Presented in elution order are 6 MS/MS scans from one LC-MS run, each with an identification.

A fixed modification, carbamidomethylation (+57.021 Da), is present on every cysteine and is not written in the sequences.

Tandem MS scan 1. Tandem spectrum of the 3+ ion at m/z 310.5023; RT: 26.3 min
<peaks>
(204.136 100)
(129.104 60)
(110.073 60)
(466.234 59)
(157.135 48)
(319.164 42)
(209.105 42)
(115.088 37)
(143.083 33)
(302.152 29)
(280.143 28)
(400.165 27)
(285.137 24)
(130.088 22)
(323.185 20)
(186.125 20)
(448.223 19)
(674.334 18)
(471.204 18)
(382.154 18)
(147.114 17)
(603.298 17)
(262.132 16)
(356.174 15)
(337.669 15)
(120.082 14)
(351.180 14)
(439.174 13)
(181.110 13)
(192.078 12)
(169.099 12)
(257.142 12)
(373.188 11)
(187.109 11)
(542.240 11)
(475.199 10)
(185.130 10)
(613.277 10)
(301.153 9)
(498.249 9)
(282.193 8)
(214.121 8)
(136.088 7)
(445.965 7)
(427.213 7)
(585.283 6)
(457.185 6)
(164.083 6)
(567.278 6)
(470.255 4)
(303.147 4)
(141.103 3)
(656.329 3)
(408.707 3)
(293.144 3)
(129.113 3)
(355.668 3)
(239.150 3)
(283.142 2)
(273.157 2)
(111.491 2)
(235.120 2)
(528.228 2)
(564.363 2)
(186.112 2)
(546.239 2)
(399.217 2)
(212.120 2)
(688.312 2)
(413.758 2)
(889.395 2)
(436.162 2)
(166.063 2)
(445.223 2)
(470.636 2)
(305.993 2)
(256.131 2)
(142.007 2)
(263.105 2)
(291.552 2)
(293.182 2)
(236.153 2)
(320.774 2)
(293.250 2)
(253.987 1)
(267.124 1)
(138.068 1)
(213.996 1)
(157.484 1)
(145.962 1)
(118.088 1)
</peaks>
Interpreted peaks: 147.114 -> y_1 | 204.136 -> y_2 | 319.164 -> y_3 | 466.234 -> y_4 | 603.298 -> y_5 | 302.152 -> y_5++ | 674.334 -> y_6 | 337.669 -> y_6++ | 373.188 -> y_7++ | 408.707 -> y_8++ | 185.130 -> b_2 | 129.104 -> y_1-H2O | 130.088 -> y_1-NH3 | 186.125 -> y_2-H2O | 187.109 -> y_2-NH3 | 301.153 -> y_3-H2O | 448.223 -> y_4-H2O | 585.283 -> y_5-H2O | 293.144 -> y_5-H2O++ | 157.135 -> a_2 | 115.088 -> int AA-CO | 143.083 -> int AA | 181.110 -> int AH-CO | 209.105 -> int AH | 214.121 -> int AAA | 257.142 -> int HF-CO | 263.105 -> int FD | 280.143 -> int AAH | 285.137 -> int HF | 351.180 -> int AAAH | 356.174 -> int AHF | 400.165 -> int HFD | 427.213 -> int AAHF | 457.185 -> int HFDG | 471.204 -> int AHFD | 110.073 -> imm(H) | 120.082 -> imm(F)
Proposed sequence: LAAAHFDGK [near certain, 99%]
PTMs: none; Chemical formula: C42H64N12O12; Matched intensity: 78%

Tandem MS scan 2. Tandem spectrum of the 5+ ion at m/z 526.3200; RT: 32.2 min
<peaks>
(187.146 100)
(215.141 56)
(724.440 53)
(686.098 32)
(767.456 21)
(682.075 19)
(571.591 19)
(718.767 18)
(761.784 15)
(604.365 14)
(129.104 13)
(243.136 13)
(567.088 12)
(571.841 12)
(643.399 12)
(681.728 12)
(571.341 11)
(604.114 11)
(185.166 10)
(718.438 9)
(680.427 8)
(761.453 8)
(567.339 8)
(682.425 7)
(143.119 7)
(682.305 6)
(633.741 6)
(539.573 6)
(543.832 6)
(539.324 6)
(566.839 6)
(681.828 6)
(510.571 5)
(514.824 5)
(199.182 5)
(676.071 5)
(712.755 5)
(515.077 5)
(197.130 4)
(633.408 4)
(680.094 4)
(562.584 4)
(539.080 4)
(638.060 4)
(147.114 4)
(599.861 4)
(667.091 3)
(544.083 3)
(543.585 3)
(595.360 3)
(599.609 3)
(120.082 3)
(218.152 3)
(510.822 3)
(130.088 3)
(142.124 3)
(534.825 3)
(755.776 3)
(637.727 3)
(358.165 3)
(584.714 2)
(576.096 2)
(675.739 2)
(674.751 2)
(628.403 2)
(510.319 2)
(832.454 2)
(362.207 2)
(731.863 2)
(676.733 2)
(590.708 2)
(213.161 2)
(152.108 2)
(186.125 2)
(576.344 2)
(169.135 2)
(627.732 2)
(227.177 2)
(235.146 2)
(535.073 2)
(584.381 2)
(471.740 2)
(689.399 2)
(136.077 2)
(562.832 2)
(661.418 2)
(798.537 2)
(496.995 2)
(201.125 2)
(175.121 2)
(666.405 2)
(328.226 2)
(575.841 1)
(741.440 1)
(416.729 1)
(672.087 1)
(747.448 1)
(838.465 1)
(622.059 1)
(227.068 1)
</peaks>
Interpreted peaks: 147.114 -> y_1 | 218.152 -> y_2 | 798.537 -> y_7 | 584.381 -> y_15+++ | 633.408 -> y_16+++ | 667.091 -> y_17+++ | 686.098 -> y_18+++ | 724.440 -> y_19+++ | 767.456 -> y_20+++ | 215.141 -> b_2 | 328.226 -> b_3 | 129.104 -> y_1-H2O | 130.088 -> y_1-NH3 | 201.125 -> y_2-NH3 | 197.130 -> b_2-H2O | 187.146 -> a_2 | 199.182 -> int LL-CO | 227.177 -> int LL | 243.136 -> int LE | 358.165 -> int LED | 120.082 -> imm(F) | 584.714 -> y_15+++ M+1 | 633.741 -> y_16+++ M+1
Proposed sequence: TLLEDGTFKVRVVTRNPRKKAAK [very likely, 90%]
PTMs: none; Chemical formula: C116H203N37O32; Matched intensity: 47%

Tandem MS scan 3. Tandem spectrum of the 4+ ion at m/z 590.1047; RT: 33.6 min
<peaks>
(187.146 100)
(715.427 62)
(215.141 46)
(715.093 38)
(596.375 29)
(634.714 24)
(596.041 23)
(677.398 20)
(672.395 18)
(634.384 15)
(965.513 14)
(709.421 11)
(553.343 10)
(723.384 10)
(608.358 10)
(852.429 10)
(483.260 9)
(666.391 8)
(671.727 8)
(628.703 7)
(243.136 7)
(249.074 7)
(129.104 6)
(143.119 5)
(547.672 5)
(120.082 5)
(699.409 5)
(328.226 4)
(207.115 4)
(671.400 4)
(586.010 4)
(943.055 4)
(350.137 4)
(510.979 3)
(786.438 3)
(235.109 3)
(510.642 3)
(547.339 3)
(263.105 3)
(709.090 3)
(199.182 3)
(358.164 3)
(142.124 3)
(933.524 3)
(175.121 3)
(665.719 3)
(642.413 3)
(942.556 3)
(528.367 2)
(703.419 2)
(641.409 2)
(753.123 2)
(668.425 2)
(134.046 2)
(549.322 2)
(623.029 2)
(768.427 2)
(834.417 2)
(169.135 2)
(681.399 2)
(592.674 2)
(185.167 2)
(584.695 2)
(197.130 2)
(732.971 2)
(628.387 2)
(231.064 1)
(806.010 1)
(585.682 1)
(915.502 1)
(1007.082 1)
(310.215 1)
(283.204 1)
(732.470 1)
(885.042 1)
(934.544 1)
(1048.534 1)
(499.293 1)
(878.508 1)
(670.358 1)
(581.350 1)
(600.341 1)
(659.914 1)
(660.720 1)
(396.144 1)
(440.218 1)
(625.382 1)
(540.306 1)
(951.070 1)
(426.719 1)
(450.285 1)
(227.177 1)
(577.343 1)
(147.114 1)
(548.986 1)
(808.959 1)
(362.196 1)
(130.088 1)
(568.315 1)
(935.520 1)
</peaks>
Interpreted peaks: 147.114 -> y_1 | 528.367 -> y_4 | 642.413 -> y_5 | 450.285 -> y_7++ | 596.041 -> y_15+++ | 951.070 -> y_16++ | 634.384 -> y_16+++ | 677.398 -> y_17+++ | 715.093 -> y_18+++ | 215.141 -> b_2 | 328.226 -> b_3 | 129.104 -> y_1-H2O | 130.088 -> y_1-NH3 | 625.382 -> y_5-NH3 | 668.425 -> y_11-NH3++ | 732.470 -> y_12-NH3++ | 806.010 -> y_13-NH3++ | 885.042 -> y_15-NH3++ | 942.556 -> y_16-NH3++ | 1007.082 -> y_17-NH3++ | 197.130 -> b_2-H2O | 310.215 -> b_3-H2O | 187.146 -> a_2 | 199.182 -> int LL-CO | 227.177 -> int LL | 243.136 -> int LE | 358.164 -> int LED | 120.082 -> imm(F) | 596.375 -> y_15+++ M+1 | 634.714 -> y_16+++ M+1 | 715.427 -> y_18+++ M+1 | 732.971 -> y_12-NH3++ M+1 | 943.055 -> y_16-NH3++ M+1
Proposed sequence: TLLEDGTFKVRVVTRNPRKK [very likely, 90%]
PTMs: none; Chemical formula: C104H181N33O29; Matched intensity: 64%

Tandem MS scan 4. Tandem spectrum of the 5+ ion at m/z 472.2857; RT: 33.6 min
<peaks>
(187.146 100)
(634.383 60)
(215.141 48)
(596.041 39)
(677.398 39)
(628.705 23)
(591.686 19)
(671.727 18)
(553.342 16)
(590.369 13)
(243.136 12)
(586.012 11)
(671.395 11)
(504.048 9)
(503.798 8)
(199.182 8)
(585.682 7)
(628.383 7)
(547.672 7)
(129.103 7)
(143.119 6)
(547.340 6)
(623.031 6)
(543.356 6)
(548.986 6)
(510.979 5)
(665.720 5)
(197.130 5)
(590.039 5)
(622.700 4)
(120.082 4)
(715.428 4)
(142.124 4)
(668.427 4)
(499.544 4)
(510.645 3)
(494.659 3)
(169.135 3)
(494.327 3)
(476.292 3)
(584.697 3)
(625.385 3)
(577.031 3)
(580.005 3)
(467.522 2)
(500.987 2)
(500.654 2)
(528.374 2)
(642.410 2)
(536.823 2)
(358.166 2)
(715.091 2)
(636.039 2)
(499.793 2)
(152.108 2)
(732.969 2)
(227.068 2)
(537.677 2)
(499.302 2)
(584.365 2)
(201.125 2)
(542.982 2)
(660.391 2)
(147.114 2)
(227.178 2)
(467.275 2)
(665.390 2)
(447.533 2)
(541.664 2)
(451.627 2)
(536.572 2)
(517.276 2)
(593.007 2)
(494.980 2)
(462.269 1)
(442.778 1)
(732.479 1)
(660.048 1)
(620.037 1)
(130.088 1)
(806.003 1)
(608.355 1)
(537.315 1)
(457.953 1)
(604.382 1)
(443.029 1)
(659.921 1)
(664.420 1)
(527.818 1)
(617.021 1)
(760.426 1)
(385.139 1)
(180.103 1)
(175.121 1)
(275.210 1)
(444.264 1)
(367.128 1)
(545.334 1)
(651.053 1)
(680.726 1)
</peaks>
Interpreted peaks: 147.114 -> y_1 | 275.210 -> y_2 | 642.410 -> y_5 | 451.627 -> y_11+++ | 494.327 -> y_12+++ | 543.356 -> y_13+++ | 577.031 -> y_14+++ | 596.041 -> y_15+++ | 634.383 -> y_16+++ | 677.398 -> y_17+++ | 715.091 -> y_18+++ | 215.141 -> b_2 | 129.103 -> y_1-H2O | 130.088 -> y_1-NH3 | 625.385 -> y_5-NH3 | 668.427 -> y_11-NH3++ | 732.479 -> y_12-NH3++ | 806.003 -> y_13-NH3++ | 197.130 -> b_2-H2O | 187.146 -> a_2 | 199.182 -> int LL-CO | 201.125 -> int VT | 227.178 -> int LL | 243.136 -> int LE | 358.166 -> int LED | 476.292 -> int TFKV | 120.082 -> imm(F) | 494.659 -> y_12+++ M+1 | 715.428 -> y_18+++ M+1
Proposed sequence: TLLEDGTFKVRVVTRNPRKK [near certain, 99%]
PTMs: none; Chemical formula: C104H181N33O29; Matched intensity: 57%

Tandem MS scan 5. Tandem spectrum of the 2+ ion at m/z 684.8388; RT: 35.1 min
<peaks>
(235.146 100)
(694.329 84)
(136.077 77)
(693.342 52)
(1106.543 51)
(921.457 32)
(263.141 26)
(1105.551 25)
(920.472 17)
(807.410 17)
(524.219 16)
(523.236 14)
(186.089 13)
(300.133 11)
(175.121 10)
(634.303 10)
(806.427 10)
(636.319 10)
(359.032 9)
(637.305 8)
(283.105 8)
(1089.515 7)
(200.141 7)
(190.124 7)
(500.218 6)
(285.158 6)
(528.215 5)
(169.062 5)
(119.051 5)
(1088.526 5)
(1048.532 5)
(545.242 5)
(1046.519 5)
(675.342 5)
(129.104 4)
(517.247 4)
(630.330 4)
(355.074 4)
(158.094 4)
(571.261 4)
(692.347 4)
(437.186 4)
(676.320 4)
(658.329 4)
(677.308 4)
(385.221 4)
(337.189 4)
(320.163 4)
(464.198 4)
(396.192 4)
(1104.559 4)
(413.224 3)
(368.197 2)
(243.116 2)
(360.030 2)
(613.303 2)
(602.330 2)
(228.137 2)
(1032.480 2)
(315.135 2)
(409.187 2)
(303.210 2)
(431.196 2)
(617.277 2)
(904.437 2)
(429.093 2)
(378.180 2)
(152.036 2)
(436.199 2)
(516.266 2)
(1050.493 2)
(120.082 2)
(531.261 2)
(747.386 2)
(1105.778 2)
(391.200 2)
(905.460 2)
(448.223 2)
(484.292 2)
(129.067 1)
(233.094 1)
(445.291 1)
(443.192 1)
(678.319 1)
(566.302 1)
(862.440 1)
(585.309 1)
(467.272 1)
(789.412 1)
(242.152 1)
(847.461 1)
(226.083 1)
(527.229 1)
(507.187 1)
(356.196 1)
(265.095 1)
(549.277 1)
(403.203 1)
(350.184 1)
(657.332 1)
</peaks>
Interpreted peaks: 175.121 -> y_1 | 436.199 -> y_3 | 523.236 -> y_4 | 636.319 -> y_5 | 693.342 -> y_6 | 806.427 -> y_7 | 921.457 -> y_8 | 1106.543 -> y_10 | 263.141 -> b_2 | 320.163 -> b_3 | 448.223 -> b_4 | 158.094 -> y_1-NH3 | 1032.480 -> y_9-NH3 | 1088.526 -> y_10-H2O | 1089.515 -> y_10-NH3 | 431.196 -> b_4-NH3 | 545.242 -> b_5-H2O | 658.329 -> b_6-H2O | 235.146 -> a_2 | 676.320 -> p-NH3++ | 186.089 -> int GQ | 285.158 -> int VGQ | 136.077 -> imm(Y)
Proposed sequence: YVGQN[+0.9840]IGLSTCR [near certain, 98%]
PTMs: deamidation on N5; Chemical formula: C57H93N17O20S; Matched intensity: 54%

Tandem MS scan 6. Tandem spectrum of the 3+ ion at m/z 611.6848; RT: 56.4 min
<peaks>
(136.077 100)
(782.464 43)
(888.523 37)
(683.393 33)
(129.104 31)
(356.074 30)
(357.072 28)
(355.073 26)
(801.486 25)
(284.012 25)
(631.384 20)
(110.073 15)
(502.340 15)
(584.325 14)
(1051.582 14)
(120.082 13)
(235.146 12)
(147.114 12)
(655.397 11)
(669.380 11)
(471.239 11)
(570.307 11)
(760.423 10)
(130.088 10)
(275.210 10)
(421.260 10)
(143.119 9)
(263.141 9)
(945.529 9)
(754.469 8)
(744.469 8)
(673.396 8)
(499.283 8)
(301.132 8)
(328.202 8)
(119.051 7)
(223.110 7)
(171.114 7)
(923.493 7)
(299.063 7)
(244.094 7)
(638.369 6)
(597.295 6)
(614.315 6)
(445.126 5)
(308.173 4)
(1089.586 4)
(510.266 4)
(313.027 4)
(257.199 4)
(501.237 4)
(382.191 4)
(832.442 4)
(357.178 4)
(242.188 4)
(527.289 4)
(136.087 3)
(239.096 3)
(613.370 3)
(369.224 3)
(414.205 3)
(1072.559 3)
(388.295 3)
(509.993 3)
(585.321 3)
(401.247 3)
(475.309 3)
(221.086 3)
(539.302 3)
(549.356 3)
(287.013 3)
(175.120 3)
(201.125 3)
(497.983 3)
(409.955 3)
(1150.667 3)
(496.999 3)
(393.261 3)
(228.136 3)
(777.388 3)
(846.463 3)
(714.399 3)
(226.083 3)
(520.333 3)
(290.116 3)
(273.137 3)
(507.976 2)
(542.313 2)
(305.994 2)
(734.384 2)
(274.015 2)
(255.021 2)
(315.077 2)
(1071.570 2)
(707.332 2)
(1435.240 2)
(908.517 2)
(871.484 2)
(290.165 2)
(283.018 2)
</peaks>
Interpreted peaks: 147.114 -> y_1 | 275.210 -> y_2 | 388.295 -> y_3 | 502.340 -> y_4 | 631.384 -> y_5 | 744.469 -> y_6 | 801.486 -> y_7 | 401.247 -> y_7++ | 888.523 -> y_8 | 1051.582 -> y_9 | 1150.667 -> y_10 | 171.114 -> b_2 | 421.260 -> b_4 | 584.325 -> b_5 | 683.393 -> b_6 | 782.464 -> b_7 | 945.529 -> b_8 | 1089.586 -> b_10 | 129.104 -> y_1-H2O | 130.088 -> y_1-NH3 | 257.199 -> y_2-H2O | 613.370 -> y_5-H2O | 1071.570 -> b_10-H2O | 143.119 -> a_2 | 393.261 -> a_4 | 655.397 -> a_6 | 754.469 -> a_7 | 226.083 -> int EN-H2O | 228.136 -> int NI | 235.146 -> int YV-CO | 242.188 -> int IK | 244.094 -> int EN | 263.141 -> int YV | 273.137 -> int HY-CO | 301.132 -> int HY | 308.173 -> int GLH | 357.178 -> int LEN | 414.205 -> int GLEN | 471.239 -> int GLHY | 110.073 -> imm(H) | 136.077 -> imm(Y)
Proposed sequence: LGLHYVVYSGLENIKK [near certain, 98%]
PTMs: none; Chemical formula: C86H137N21O23; Matched intensity: 61%

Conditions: The analysed material came from Homo sapiens. The peptides result from digestion with trypsin. The spectra were recorded with HCD fragmentation.